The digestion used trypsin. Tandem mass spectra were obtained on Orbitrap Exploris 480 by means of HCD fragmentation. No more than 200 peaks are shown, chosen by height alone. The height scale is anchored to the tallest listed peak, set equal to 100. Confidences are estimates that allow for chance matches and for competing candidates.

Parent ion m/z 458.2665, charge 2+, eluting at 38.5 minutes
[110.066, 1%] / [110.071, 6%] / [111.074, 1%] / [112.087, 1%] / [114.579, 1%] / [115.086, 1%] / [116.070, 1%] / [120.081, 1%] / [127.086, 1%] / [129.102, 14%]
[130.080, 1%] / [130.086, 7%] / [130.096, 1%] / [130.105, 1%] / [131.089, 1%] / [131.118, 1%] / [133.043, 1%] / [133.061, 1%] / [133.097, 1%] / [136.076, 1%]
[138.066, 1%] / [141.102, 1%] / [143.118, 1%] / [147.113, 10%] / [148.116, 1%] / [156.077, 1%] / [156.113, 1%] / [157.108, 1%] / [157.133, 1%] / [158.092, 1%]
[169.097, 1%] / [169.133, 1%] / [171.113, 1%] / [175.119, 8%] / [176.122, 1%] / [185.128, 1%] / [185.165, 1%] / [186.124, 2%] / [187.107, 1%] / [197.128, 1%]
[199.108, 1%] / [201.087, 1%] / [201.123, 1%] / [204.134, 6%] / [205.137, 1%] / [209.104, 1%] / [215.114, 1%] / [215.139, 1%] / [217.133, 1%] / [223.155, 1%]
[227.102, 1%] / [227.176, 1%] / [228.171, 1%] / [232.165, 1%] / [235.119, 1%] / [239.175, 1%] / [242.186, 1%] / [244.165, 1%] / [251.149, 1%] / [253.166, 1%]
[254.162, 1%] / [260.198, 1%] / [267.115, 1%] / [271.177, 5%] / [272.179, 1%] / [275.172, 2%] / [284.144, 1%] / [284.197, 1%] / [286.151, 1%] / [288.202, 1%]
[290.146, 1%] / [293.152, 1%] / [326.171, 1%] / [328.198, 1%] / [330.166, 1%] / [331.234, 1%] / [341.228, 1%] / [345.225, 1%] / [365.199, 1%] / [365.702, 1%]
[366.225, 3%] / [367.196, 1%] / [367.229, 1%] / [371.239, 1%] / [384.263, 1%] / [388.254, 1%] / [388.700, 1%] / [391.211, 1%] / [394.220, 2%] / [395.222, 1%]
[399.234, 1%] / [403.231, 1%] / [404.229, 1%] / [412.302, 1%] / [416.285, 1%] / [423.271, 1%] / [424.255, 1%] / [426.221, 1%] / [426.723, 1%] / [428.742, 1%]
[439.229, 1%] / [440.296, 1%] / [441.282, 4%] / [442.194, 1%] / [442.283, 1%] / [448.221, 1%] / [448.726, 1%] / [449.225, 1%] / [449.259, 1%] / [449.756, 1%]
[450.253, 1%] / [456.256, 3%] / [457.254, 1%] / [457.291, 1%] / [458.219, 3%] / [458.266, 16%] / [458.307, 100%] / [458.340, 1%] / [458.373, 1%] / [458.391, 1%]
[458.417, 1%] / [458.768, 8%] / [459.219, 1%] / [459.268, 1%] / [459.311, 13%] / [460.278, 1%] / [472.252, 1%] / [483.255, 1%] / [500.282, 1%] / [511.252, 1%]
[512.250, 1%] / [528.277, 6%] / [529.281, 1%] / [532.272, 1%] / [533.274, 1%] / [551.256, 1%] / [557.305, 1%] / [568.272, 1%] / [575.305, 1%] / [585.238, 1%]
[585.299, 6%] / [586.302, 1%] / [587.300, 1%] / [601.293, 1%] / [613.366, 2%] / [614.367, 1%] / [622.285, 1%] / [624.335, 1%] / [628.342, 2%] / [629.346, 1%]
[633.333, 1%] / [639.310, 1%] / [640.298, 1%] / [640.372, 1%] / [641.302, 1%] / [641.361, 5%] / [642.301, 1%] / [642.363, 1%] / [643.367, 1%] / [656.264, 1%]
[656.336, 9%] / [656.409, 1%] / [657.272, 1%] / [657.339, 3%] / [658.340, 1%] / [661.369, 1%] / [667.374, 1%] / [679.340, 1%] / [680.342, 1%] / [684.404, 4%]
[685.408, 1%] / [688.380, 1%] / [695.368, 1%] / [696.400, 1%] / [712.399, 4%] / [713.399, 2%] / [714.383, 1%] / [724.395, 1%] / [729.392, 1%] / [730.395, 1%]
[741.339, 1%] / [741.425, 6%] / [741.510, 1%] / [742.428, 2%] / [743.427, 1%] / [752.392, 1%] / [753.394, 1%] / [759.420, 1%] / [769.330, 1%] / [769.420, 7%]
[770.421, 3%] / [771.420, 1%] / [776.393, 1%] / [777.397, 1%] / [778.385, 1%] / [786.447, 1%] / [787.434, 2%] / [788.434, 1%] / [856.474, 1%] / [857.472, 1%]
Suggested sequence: RAIDEALK (0.99)
Modified residues: none
Molecular formula: C39H70N12O13
Precursor error: -0.1 ppm
Share of listed intensity explained: 29%
Backbone bonds with an ion: 7 of 7
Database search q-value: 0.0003
Precursor neutral mass: 914.518 Da
Order not shown by the fragments: none
Explained peaks: y1 at 147.113, y2 at 260.198, y3 at 331.234, y4 at 460.278, y5 at 575.305, y6 at 688.380, y7 at 759.420, b3 at 341.228, b4 at 456.256, b5 at 585.299, b5^2+ at 293.152, b6 at 656.336, b7 at 769.420, y1-18 at 129.102, y1-17 at 130.086, y2-18 at 242.186, b4-17 at 439.229, b5-17 at 568.272, b5-18^2+ at 284.144, b6-17 at 639.310, b7-17 at 752.392, a5 at 557.305, a6 at 628.342, a7 at 741.425, p-18^2+ at 449.259, p-17^2+ at 449.756, p^2+ at 458.266, imm(R-17) at 112.087, y1-17 isotope at 131.089, y1 isotope at 148.116, b5 isotope at 586.302, b5 2nd isotope at 587.300, a6 isotope at 629.346, b6 isotope at 657.339, b6 2nd isotope at 658.340, a7 isotope at 742.428, a7 2nd isotope at 743.427, b7-17 isotope at 753.394, b7 isotope at 770.421, b7 2nd isotope at 771.420